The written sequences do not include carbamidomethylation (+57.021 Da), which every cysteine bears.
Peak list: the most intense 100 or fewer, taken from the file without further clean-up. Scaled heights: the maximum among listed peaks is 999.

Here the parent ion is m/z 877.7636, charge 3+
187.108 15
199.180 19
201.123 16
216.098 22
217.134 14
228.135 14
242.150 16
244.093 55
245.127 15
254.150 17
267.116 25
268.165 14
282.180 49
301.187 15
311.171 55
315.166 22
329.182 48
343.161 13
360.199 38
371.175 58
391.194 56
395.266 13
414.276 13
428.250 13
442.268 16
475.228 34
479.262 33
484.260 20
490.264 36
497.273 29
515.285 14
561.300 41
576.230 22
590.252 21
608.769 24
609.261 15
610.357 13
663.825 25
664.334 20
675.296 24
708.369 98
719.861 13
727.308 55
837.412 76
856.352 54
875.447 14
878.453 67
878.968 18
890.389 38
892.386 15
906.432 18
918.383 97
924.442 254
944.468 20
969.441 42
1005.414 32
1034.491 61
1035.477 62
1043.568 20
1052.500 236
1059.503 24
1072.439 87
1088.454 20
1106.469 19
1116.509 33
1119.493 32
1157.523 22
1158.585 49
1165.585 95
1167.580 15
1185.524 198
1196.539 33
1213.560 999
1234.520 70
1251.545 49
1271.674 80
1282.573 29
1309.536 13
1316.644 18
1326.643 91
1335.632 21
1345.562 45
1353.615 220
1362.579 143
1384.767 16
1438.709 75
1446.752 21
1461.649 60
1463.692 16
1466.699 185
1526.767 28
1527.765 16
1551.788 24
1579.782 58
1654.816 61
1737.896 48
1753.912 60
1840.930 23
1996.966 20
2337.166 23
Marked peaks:
ion	m/z
a2	267.116
internal LPA	282.180
internal IQS-H2O	311.171
internal IQS	329.182
y3	391.194
internal LPAL	395.266
internal LIQS	442.268
y4	490.264
y5	561.300
internal PALIQS	610.357
y6	708.369
y7	837.412
y8-H2O	906.432
y8	924.442
y9-H2O	1034.491
y9-NH3	1035.477
y9	1052.500
b8	1072.439
a9	1157.523
y10	1165.585
b9	1185.524
b10	1282.573
b11	1353.615
a12	1438.709
y13	1446.752
b12	1466.699
a13	1551.788
b13	1579.782
y20	2337.166
Match: MYDYVRDELPALIQSEFAVSER (almost certain)
Modified residues: none
Precursor error: +0.1 ppm
Intensity explained: 40%
Backbone bonds with an ion: 13 of 21
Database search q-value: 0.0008
From protein: S-formylglutathione hydrolase (fghA, A0A7H8UEX0)
Observed mass: 2630.269 Da
Order not shown by the fragments: M1-Y2, D3-E8, S20-R22

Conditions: The sample under study is from Enterobacter cloacae. Conditions of this sample: strain: ATCC 23355; material: cell lysate; extract: streptavidin enrichment of click-labelled proteins. The enzyme used for digestion was trypsin. The measurements were made on Q Exactive Plus. Peaks come from MaxQuant's processed lists, in which most multiply charged fragments are given as 1+.